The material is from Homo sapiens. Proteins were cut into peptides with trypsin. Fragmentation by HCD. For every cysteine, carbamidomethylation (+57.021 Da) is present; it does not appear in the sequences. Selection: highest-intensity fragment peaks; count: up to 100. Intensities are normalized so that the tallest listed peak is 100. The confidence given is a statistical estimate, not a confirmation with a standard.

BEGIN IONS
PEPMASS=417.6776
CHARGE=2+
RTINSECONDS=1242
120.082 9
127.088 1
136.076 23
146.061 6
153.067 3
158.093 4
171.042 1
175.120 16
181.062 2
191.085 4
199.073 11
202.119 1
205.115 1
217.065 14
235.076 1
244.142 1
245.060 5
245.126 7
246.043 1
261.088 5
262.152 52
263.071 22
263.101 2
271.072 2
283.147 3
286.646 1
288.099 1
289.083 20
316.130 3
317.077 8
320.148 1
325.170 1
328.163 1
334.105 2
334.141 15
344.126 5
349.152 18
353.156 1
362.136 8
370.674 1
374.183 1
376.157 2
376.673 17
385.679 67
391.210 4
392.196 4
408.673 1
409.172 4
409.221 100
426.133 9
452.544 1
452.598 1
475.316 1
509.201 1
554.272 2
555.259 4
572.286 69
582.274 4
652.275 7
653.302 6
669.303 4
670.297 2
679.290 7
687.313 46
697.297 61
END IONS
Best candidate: M[+15.9949]DYFSR
Reliability: 0.99
Next best: none found
Theoretical neutral mass: 833.3378 Da
Precursor mass error: +3.4 ppm
Share of listed intensity explained: 66%
Backbone bonds with an ion: 5 of 5
Organism: Homo sapiens
Order taken from the database: none
Peak annotations:
ion	m/z
y3	409.22
y4	572.29
parent-64^2	385.68
y2	262.15
y5	687.31
Imm-Y	136.08
b2	263.07
y1	175.12
b2-64	199.07
b3	426.13
Imm-F	120.08
b3-64	362.14
y2-17	245.13
b2-18	245.06
y5-18	669.30
y4-17	555.26
y3-18	391.21
y3-17	392.20
y1-17	158.09
y4-18	554.27
a2	235.08
y4^2	286.65
parent-18^2	408.67
y2-18	244.14